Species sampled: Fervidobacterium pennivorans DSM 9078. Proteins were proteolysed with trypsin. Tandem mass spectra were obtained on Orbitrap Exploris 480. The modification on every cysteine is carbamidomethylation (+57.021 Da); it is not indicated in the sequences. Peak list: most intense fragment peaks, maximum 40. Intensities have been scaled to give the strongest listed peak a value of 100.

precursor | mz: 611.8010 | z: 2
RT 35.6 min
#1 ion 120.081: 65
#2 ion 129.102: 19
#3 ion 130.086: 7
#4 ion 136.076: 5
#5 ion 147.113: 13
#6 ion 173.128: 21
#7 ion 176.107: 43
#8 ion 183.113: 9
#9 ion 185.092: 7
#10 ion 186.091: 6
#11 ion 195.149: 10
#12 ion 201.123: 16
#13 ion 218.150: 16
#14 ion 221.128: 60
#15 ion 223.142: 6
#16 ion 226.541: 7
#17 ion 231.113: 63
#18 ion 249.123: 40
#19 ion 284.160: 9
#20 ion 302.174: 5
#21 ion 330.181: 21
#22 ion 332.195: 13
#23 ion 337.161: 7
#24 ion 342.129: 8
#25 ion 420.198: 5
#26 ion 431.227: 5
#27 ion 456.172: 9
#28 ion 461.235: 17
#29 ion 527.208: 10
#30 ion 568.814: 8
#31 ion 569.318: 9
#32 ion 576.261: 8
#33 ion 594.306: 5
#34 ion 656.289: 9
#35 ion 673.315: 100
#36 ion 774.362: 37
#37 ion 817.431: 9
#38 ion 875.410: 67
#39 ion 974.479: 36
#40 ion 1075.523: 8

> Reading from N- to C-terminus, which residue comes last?
Lysine, K.

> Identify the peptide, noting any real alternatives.
FTVTTPDENAK [0.99]

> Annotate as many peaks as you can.
120.081 -> imm(F), 129.102 -> y1-H2O, 130.086 -> y1-NH3, 147.113 -> y1, 201.123 -> y2-NH3, 218.150 -> y2, 221.128 -> a2, 231.113 -> b2-H2O, 249.123 -> b2, 330.181 -> b3-H2O, 332.195 -> y3, 337.161 -> y6(2+), 342.129 -> int(PDE), 431.227 -> b4-H2O, 456.172 -> int(PDEN), 461.235 -> y4, 527.208 -> int(PDENA), 576.261 -> y5, 656.289 -> y6-NH3, 673.315 -> y6, 774.362 -> y7, 875.410 -> y8, 974.479 -> y9, 1075.523 -> y10

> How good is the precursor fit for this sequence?
Referenced to the computed m/z of 611.8011, the error is -0.2 ppm.

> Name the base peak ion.
The peak at m/z 673.315 is assigned to y6, which represents the last 6 residues (PDENAK), charge 1+.

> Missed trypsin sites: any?
There are none.